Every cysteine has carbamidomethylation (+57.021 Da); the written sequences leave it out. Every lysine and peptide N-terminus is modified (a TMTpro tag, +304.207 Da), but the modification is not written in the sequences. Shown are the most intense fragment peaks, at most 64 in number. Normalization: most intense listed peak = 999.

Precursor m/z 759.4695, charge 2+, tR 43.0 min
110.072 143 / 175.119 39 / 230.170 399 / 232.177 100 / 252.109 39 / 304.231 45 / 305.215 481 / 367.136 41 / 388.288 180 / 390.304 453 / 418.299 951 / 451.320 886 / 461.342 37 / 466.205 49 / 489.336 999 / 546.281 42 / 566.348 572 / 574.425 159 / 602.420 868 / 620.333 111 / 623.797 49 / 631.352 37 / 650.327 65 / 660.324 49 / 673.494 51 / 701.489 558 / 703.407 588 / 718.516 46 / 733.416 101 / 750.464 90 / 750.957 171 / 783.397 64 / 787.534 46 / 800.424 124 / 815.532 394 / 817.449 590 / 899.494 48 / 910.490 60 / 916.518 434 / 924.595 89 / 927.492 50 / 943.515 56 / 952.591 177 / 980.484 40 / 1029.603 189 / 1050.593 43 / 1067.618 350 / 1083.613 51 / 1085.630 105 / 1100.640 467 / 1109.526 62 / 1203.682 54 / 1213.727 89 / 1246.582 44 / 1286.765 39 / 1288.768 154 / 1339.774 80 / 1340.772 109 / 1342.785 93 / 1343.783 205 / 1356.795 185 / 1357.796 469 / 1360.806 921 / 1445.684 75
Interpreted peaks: 451.320 is y1 | 566.348 is y2 | 703.407 is y3 | 817.449 is y4 | 916.518 is y5 | 1029.603 is y6 | 1100.640 is y7 | 418.299 is b1 | 489.336 is b2 | 602.420 is b3 | 701.489 is b4 | 815.532 is b5 | 952.591 is b6 | 1067.618 is b7 | 800.424 is y4-NH3 | 899.494 is y5-NH3 | 1083.613 is y7-NH3 | 1050.593 is b7-NH3 | 390.304 is a1 | 461.342 is a2 | 574.425 is a3 | 673.494 is a4 | 787.534 is a5 | 924.595 is a6 | 750.464 is precursor-H2O++ | 750.957 is precursor-NH3++ | 252.109 is internal-NH | 367.136 is internal-NHD | 466.205 is internal-VNHD | 110.072 is immonium H | 305.215 is tag ion
Assignment: IAIVNHDK
Estimated probability: 0.99
Other candidates: none
PTMs: only the fixed ones; Molecular formula: C56[13C]14H118N14[15N]4O18; Calculated monoisotopic mass: 1516.9223 Da; Explained intensity: 71%; Cleavages seen: 7 of 7; Protein: ATP-binding cassette sub-family E member 1 (ABCE1, P61221); Precursor neutral mass: 1516.924 Da; Order taken from the database: none

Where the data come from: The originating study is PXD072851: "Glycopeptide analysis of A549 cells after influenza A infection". The sample: organism: Homo sapiens; influenza A virus; strain: A549; material: cells; fraction: F13. The proteins had been digested by trypsin. Dissociation method: HCD.